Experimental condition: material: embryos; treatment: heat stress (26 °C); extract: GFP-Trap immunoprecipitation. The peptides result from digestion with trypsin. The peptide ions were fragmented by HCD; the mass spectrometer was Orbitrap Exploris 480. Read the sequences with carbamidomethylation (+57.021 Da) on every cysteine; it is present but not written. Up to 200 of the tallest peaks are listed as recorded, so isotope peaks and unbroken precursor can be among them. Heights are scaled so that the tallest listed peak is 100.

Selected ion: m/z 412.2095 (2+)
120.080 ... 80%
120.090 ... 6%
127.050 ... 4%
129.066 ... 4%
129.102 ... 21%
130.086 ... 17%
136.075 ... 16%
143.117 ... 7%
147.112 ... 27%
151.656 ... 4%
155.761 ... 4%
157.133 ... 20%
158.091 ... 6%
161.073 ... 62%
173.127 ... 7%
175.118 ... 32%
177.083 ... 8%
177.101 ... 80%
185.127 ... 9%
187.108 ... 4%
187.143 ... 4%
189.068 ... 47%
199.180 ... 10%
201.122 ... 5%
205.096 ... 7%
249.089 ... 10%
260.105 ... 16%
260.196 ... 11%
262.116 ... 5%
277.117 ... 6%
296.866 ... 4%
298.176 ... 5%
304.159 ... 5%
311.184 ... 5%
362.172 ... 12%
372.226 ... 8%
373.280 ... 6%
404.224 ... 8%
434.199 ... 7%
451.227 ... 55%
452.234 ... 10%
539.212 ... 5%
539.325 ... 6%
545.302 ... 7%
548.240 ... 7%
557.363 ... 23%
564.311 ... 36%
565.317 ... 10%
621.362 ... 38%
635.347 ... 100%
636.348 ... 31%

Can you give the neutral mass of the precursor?
Take the m/z, subtract 1.00728, multiply what remains by 2, and you get 822.404 Da.

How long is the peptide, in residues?
Length: 7 residues.

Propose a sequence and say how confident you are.
GMAIFER (confident, 99%)

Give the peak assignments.
120.080 (Imm-F), 157.133 (AI-CO internal), 158.091 (y1-NH3), 161.073 (a2), 175.118 (y1), 185.127 (AI internal), 189.068 (b2), 260.105 (b3), 277.117 (FE internal), 304.159 (y2), 434.199 (y3-NH3), 451.227 (y3), 452.234 (y3 M+1), 564.311 (y4), 565.317 (y4 M+1), 635.347 (y5), 636.348 (y5 M+1)

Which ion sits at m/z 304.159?
That's y2 at m/z 304.159, in other words the last 2 residues (ER), charge 1+.

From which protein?
Nidogen (nid-1, Q93791), residues 1294 to 1300.

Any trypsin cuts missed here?
Zero missed sites.